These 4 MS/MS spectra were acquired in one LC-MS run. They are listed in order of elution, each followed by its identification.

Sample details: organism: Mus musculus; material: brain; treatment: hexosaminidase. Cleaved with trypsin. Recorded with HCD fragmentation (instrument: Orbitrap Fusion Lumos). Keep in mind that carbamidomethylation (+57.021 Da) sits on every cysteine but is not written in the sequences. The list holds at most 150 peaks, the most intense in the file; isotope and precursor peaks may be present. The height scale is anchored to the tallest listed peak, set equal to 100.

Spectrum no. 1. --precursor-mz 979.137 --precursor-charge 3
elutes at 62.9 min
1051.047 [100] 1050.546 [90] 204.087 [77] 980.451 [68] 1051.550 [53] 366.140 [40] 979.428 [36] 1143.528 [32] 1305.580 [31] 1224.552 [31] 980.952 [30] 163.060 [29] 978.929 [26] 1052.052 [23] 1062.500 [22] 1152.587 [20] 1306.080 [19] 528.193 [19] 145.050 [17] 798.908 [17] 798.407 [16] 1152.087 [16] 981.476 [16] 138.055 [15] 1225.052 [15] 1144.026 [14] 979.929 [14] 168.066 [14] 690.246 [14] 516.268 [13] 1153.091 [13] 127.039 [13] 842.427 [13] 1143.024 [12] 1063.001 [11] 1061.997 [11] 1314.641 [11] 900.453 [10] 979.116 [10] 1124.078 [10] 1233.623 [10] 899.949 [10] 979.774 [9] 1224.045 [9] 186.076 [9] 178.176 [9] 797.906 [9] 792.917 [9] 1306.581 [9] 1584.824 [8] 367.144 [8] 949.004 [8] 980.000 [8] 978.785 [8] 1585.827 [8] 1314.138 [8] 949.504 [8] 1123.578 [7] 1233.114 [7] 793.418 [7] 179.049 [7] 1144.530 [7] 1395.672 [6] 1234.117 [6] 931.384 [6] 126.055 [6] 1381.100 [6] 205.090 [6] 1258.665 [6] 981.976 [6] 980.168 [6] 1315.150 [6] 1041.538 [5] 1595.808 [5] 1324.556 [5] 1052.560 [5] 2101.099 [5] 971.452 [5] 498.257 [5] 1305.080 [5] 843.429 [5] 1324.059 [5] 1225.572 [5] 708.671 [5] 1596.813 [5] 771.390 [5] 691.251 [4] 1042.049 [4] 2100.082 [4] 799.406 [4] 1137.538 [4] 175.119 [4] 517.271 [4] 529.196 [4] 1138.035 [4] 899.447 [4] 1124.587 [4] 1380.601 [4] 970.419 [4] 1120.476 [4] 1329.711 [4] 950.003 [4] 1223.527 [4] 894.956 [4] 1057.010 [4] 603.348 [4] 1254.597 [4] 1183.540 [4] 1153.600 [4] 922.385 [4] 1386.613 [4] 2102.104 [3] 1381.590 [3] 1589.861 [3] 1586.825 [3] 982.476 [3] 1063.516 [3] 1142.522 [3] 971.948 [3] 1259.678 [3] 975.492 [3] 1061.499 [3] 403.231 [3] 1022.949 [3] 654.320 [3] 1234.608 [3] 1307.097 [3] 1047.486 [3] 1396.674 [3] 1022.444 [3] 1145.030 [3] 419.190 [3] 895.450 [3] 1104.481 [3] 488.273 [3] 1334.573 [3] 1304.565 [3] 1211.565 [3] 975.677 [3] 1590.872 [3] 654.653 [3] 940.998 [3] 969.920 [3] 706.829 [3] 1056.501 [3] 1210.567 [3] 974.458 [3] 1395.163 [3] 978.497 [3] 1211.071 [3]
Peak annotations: 138.06 = oxonium HexNAc fragment, 168.07 = oxonium HexNAc-2H2O, 175.12 = y1, 186.08 = oxonium HexNAc-H2O, 204.09 = oxonium HexNAc, 205.09 = oxonium HexNAc isotope, 366.14 = oxonium HexHexNAc, 367.14 = oxonium HexHexNAc isotope, 403.23 = y3, 488.27 = a5, 498.26 = b5-H2O, 516.27 = b5, 517.27 = b5 isotope, 528.19 = oxonium Hex2HexNAc, 529.20 = oxonium Hex2HexNAc isotope, 603.35 = y5, 771.39 = b8, 842.43 = b9, 843.43 = b9 isotope, 949.00 = Y0^2, 949.50 = Y0^2 isotope, 950.00 = Y0^2 2nd isotope, 1050.55 = Y1^2, 1051.05 = Y1^2 isotope, 1051.55 = Y1^2 2nd isotope, 1052.05 = Y1^2 3rd isotope, 1123.58 = Y1+Fuc^2, 1124.08 = Y1+Fuc^2 isotope, 1124.59 = Y1+Fuc^2 2nd isotope, 1152.09 = Y2^2, 1152.59 = Y2^2 isotope, 1153.09 = Y2^2 2nd isotope, 1153.60 = Y2^2 3rd isotope, 1233.11 = Y3^2, 1233.62 = Y3^2 isotope, 1234.12 = Y3^2 2nd isotope, 1234.61 = Y3^2 3rd isotope, 1314.14 = Y4^2, 1314.64 = Y4^2 isotope, 1315.15 = Y4^2 2nd isotope, 1395.16 = Y5^2, 1395.67 = Y5^2 isotope, 2100.08 = Y1, 2101.10 = Y1 isotope, 2102.10 = Y1 2nd isotope
Suggested sequence: TLSDVPSAAPQN[Glycan:HexNAc2Hex3Fuc1]LSLEVR (90%)
Mods: an N-glycan of composition HexNAc2Hex3Fuc1 on N12 | Cleavages seen: 6 of 17 | Residues whose order the peaks leave open: T1-V5, P6-A8, P10-L13, S14-L15, E16-V17

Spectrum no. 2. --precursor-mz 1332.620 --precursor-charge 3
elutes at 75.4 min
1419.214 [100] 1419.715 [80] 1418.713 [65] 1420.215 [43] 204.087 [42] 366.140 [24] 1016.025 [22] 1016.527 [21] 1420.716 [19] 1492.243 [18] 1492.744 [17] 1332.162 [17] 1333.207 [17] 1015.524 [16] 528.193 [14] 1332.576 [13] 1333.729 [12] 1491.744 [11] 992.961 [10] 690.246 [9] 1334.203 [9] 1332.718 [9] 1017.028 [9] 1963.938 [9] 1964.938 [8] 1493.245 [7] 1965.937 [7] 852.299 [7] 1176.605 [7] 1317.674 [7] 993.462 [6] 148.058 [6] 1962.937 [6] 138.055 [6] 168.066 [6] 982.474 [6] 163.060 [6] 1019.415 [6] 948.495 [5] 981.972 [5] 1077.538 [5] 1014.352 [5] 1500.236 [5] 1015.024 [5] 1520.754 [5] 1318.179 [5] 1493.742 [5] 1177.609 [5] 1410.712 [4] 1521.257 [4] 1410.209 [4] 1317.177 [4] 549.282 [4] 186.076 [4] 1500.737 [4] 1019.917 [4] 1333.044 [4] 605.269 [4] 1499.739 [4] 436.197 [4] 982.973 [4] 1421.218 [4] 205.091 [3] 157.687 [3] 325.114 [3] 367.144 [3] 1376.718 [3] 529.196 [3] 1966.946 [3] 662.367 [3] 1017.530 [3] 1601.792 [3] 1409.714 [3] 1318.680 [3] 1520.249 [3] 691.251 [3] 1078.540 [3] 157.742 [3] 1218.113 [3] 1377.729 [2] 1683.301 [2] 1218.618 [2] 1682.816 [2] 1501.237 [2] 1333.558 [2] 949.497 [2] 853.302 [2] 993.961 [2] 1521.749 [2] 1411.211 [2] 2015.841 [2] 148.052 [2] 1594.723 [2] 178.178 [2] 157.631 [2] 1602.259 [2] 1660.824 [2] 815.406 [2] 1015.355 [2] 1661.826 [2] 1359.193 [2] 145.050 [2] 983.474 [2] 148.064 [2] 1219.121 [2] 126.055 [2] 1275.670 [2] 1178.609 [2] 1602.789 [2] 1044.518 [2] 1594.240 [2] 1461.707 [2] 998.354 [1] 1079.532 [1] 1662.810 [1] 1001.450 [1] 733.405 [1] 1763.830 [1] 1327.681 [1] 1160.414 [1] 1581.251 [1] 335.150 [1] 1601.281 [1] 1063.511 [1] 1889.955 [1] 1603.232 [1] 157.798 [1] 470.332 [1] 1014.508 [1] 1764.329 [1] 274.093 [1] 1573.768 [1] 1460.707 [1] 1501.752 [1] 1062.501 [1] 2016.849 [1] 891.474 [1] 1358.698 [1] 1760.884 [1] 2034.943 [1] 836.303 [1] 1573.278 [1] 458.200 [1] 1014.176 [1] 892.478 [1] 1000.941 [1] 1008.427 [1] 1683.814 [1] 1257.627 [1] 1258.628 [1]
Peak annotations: 138.06 = oxonium HexNAc fragment, 168.07 = oxonium HexNAc-2H2O, 186.08 = oxonium HexNAc-H2O, 204.09 = oxonium HexNAc, 205.09 = oxonium HexNAc isotope, 335.15 = y2, 366.14 = oxonium HexHexNAc, 367.14 = oxonium HexHexNAc isotope, 436.20 = y3, 458.20 = b5, 528.19 = oxonium Hex2HexNAc, 529.20 = oxonium Hex2HexNAc isotope, 549.28 = y4, 605.27 = b6, 662.37 = y5, 733.41 = y6, 815.41 = b8, 891.47 = y8, 892.48 = y8 isotope, 948.50 = y9, 949.50 = y9 isotope, 1044.52 = b10, 1077.54 = y10, 1078.54 = y10 isotope, 1176.61 = y11, 1177.61 = y11 isotope, 1178.61 = y11 2nd isotope, 1257.63 = b12, 1258.63 = b12 isotope, 1275.67 = y12, 1317.18 = Y0^2, 1317.67 = Y0^2 isotope, 1318.18 = Y0^2 2nd isotope, 1318.68 = Y0^2 3rd isotope, 1376.72 = y13, 1377.73 = y13 isotope, 1418.71 = Y1^2, 1419.21 = Y1^2 isotope, 1419.72 = Y1^2 2nd isotope, 1420.22 = Y1^2 3rd isotope, 1491.74 = Y1+Fuc^2, 1492.24 = Y1+Fuc^2 isotope, 1492.74 = Y1+Fuc^2 2nd isotope, 1493.25 = Y1+Fuc^2 3rd isotope, 1520.25 = Y2^2, 1520.75 = Y2^2 isotope, 1521.26 = Y2^2 2nd isotope, 1521.75 = Y2^2 3rd isotope, 1601.28 = Y3^2, 1601.79 = Y3^2 isotope
Suggested sequence: GSQGQFPLTQNVTVVEGGTAILTCR with an N-glycan of about 1363 Da, composition not settled (90%)

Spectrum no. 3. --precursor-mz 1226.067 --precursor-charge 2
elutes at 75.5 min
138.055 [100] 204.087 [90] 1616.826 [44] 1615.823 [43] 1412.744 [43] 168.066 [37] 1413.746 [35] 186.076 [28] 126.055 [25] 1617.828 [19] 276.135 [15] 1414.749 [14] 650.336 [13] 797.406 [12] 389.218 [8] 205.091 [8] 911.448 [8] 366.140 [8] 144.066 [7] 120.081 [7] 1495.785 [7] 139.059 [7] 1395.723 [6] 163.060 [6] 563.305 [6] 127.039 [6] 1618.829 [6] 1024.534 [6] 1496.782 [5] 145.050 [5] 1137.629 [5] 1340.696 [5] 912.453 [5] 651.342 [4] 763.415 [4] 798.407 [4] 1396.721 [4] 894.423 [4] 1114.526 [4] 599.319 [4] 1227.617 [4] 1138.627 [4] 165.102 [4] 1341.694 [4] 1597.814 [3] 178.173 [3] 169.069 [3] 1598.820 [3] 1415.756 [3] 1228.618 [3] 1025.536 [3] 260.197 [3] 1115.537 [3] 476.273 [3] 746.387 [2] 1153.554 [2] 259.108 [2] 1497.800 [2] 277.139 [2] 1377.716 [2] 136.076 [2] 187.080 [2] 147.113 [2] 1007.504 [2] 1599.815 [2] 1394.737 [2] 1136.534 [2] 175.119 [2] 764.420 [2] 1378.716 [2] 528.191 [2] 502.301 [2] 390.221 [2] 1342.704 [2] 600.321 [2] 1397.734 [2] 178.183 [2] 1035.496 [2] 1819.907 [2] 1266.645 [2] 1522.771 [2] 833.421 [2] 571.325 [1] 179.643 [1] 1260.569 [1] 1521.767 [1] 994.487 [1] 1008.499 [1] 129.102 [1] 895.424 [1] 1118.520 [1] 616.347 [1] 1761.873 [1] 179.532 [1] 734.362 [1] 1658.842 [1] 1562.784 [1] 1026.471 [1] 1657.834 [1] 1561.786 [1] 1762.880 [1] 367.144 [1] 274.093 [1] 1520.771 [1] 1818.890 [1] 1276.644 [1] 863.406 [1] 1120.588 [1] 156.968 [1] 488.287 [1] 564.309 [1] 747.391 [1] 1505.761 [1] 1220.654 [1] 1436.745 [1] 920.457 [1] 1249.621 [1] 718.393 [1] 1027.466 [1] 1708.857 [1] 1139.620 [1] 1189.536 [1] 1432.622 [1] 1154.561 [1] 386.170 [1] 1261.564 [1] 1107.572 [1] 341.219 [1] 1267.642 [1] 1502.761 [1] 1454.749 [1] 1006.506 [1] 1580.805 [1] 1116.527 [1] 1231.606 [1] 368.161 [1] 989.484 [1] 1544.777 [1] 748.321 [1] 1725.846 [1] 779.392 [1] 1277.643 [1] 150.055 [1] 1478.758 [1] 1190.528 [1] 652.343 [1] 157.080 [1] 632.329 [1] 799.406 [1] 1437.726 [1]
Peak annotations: 120.08 = F immonium, 129.10 = y1-H2O, 138.06 = oxonium HexNAc fragment, 139.06 = oxonium HexNAc fragment isotope, 144.07 = oxonium HexNAc fragment, 147.11 = y1, 168.07 = oxonium HexNAc-2H2O, 169.07 = oxonium HexNAc-2H2O isotope, 186.08 = oxonium HexNAc-H2O, 187.08 = oxonium HexNAc-H2O isotope, 204.09 = oxonium HexNAc, 205.09 = oxonium HexNAc isotope, 259.11 = b2-NH3, 260.20 = y2, 276.14 = b2, 277.14 = b2 isotope, 341.22 = internal-LLN, 366.14 = oxonium HexHexNAc, 367.14 = oxonium HexHexNAc isotope, 389.22 = b3, 390.22 = b3 isotope, 476.27 = y4, 488.29 = internal-LLNF, 502.30 = b4, 528.19 = oxonium Hex2HexNAc, 563.31 = y5, 564.31 = y5 isotope, 599.32 = b5-NH3, 600.32 = b5-NH3 isotope, 616.35 = b5, 650.34 = y6, 651.34 = y6 isotope, 652.34 = y6 2nd isotope, 746.39 = b6-NH3, 747.39 = b6-NH3 isotope, 763.42 = b6, 764.42 = b6 isotope, 797.41 = y7, 798.41 = y7 isotope, 799.41 = y7 2nd isotope, 833.42 = b7-NH3, 894.42 = y8-NH3, 895.42 = y8-NH3 isotope, 911.45 = y8, 912.45 = y8 isotope, 920.46 = b8-NH3, 1006.51 = b9-H2O, 1007.50 = y9-NH3, 1008.50 = y9-NH3 isotope, 1024.53 = y9, 1025.54 = y9 isotope, 1120.59 = y10-NH3, 1136.53 = b10-NH3, 1153.55 = b10, 1154.56 = b10 isotope, 1249.62 = b11-NH3, 1266.65 = b11, 1267.64 = b11 isotope, 1412.74 = Y0, 1413.75 = Y0 isotope, 1414.75 = Y0 2nd isotope, 1415.76 = Y0 3rd isotope, 1615.82 = Y1, 1616.83 = Y1 isotope, 1617.83 = Y1 2nd isotope, 1618.83 = Y1 3rd isotope, 1761.87 = Y1+Fuc, 1762.88 = Y1+Fuc isotope, 1818.89 = Y2, 1819.91 = Y2 isotope
Suggested sequence: FQLLN[Glycan:HexNAc2Hex3Fuc1]FSSSELK (90%)
Mods: an N-glycan of composition HexNAc2Hex3Fuc1 on N5 | Cleavages seen: 9 of 11 | Residues whose order the peaks leave open: F1-Q2, S9-E10

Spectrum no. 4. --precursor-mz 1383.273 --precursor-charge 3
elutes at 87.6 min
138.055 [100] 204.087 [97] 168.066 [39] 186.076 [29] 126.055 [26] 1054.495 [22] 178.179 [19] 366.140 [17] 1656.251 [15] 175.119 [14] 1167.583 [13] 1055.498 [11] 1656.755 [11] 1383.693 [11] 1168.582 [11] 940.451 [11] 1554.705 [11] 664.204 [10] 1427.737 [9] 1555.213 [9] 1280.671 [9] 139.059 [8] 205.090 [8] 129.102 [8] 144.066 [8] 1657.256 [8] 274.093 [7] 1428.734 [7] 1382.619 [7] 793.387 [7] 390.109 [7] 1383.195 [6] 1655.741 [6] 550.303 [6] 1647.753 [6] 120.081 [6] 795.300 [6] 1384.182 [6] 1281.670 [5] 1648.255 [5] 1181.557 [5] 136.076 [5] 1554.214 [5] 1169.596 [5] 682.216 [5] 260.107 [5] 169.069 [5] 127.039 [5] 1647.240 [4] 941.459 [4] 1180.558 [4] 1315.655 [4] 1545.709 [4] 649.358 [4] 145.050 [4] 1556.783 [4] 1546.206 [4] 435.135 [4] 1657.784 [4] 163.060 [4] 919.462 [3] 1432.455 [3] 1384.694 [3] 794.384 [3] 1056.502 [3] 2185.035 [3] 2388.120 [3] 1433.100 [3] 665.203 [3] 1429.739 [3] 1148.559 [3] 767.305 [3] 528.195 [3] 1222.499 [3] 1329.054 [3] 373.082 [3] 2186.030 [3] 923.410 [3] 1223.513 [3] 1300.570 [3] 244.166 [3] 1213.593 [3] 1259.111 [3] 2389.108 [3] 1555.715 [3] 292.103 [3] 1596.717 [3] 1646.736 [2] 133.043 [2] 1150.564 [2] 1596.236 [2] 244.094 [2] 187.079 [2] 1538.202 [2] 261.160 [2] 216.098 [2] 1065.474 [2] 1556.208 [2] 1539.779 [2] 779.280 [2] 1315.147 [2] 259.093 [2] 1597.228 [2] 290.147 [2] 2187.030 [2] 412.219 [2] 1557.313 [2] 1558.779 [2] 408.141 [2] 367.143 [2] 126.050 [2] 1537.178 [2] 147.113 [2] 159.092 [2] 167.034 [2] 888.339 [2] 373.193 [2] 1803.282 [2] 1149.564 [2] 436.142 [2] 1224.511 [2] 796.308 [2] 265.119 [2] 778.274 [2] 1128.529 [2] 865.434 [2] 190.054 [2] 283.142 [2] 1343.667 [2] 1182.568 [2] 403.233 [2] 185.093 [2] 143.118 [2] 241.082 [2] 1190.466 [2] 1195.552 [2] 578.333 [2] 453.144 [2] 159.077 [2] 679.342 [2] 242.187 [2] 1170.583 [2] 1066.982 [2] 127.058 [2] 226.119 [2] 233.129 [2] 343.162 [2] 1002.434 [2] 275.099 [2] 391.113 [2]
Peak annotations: 120.08 = F immonium, 133.04 = C(cam) immonium, 136.08 = Y immonium, 138.06 = oxonium HexNAc fragment, 139.06 = oxonium HexNAc fragment isotope, 144.07 = oxonium HexNAc fragment, 168.07 = oxonium HexNAc-2H2O, 169.07 = oxonium HexNAc-2H2O isotope, 175.12 = y1, 185.09 = internal-PS, 186.08 = oxonium HexNAc-H2O, 187.08 = oxonium HexNAc-H2O isotope, 204.09 = oxonium HexNAc, 205.09 = oxonium HexNAc isotope, 216.10 = internal-NT, 242.19 = internal-LK, 244.09 = internal-NE, 261.16 = internal-FL, 265.12 = a2, 290.15 = y2, 343.16 = internal-NDL, 366.14 = oxonium HexHexNAc, 367.14 = oxonium HexHexNAc isotope, 390.11 = internal-CND, 391.11 = internal-CND isotope, 403.23 = y3, 435.14 = b3-H2O, 436.14 = b3-H2O isotope, 453.14 = b3, 528.20 = oxonium Hex2HexNAc, 550.30 = y4, 664.20 = b5-H2O, 665.20 = b5-H2O isotope, 682.22 = b5, 767.31 = a6, 778.27 = b6-NH3, 793.39 = y6, 794.38 = y6 isotope, 795.30 = b6, 796.31 = b6 isotope, 923.41 = b7, 940.45 = y7, 941.46 = y7 isotope, 1054.50 = y8, 1055.50 = y8 isotope, 1056.50 = y8 2nd isotope, 1148.56 = y19-NH3^2, 1150.56 = y9-NH3, 1167.58 = y9, 1168.58 = y9 isotope, 1169.60 = y9 2nd isotope, 1213.59 = y20^2, 1222.50 = b10, 1223.51 = b10 isotope, 1224.51 = b10 2nd isotope, 1280.67 = y10, 1281.67 = y10 isotope, 1427.74 = y11, 1428.73 = y11 isotope, 1429.74 = y11 2nd isotope, 1554.21 = Y0^2, 1554.71 = Y0^2 isotope, 1555.21 = Y0^2 2nd isotope, 1555.72 = Y0^2 3rd isotope, 1556.78 = y12, 1655.74 = Y1^2, 1656.25 = Y1^2 isotope, 1656.76 = Y1^2 2nd isotope, 1657.26 = Y1^2 3rd isotope, 2185.04 = y18, 2186.03 = y18 isotope, 2187.03 = y18 2nd isotope
Suggested sequence: EYCNDLKPSDNNTEFLLNFNEFIDR, glycosylated (about 1038 Da of glycan, composition uncertain), taking the precursor as the M+2 isotope peak (90%)